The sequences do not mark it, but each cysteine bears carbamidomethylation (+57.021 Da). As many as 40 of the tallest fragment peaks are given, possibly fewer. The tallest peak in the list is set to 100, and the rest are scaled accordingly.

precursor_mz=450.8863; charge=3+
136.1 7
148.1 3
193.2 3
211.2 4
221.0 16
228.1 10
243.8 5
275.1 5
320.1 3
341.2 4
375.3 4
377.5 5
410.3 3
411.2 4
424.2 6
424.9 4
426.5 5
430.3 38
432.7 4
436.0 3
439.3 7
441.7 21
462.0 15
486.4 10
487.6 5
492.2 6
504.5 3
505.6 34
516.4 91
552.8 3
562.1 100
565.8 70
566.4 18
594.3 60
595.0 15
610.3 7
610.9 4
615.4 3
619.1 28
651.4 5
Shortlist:
  YGVGDAHFEVTR, probability 99%
Modifications: none
Formula: C60H87N17O19
Monoisotopic mass: 1349.6364 Da
Matched intensity: 48%
Cleavages seen: 7 of 11
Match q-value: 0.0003
Species: Oryza sativa
Observed mass: 1349.637 Da
Order not shown by the fragments: G4-D5, A6-H7, V10-R12
Fragment assignments: a2 193.2; b2 221.0; y3 375.3; b8++ 424.2; y7++ 430.3; y4-H2O 486.4; b5 492.2; y9++ 516.4; y10++ 565.8; y11++ 594.3; y5 651.4

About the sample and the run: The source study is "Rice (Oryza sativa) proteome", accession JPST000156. The origin of the sample is Oryza sativa. Digestion enzyme: trypsin. Instrument for these spectra: LTQ Orbitrap. Low-resolution MS/MS; allow 0.5 m/z on fragment masses.